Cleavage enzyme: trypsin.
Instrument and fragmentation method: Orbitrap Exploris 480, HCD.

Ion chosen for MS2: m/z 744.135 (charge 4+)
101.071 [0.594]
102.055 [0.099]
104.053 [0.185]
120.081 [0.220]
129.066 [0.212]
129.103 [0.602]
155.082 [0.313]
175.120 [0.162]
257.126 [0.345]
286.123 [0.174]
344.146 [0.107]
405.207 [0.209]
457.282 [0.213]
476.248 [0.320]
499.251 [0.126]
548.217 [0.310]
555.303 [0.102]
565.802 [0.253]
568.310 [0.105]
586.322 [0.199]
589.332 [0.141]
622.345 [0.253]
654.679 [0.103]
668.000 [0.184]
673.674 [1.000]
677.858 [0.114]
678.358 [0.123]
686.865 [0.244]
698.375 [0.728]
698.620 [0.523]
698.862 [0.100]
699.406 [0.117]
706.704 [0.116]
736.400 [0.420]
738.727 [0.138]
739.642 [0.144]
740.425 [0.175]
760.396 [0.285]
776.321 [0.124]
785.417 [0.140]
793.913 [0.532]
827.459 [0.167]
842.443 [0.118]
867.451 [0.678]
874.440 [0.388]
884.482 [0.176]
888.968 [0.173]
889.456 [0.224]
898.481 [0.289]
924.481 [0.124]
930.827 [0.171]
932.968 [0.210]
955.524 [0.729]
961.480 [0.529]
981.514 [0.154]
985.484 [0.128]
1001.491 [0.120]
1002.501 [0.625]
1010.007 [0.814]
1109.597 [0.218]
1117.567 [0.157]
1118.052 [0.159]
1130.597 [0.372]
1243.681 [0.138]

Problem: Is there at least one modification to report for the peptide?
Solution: Yes, as follows: deamidation on Q17.

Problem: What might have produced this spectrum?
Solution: GAQIEKISGAPGMFDVQ[Deamidated]IKQNGNLATER
Confidence in the match: 0.99

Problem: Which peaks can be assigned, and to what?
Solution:
101.071,a2
102.055,imm. E
104.053,imm. M
120.081,imm. F
129.066,b2
155.082,int PG
175.120,y1
257.126,b3
286.123,int PGM
344.146,int DVQ[Deamidated]
405.207,y3
476.248,y4
499.251,b5
548.217,int PGMFD
555.303,b12^2
565.802,y10^2
589.332,y5
622.345,y11^2
673.674,y18^3
677.858,y12-H2O^2
678.358,y12-NH3^2
686.865,y12^2
736.400,y13^2
760.396,y7
793.913,y14^2
827.459,b8
867.451,y15^2
874.440,y8
884.482,b9
932.968,y16^2
955.524,b10
961.480,y17^2
1001.491,y18-NH3^2
1002.501,y9
1010.007,y18^2
1109.597,b12
1130.597,y10
1243.681,y11

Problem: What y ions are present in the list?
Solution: y1, y3, y4, y5, y7, y8, y9, y10, y11, y12, y13, y14, y15, y16, y17 and y18.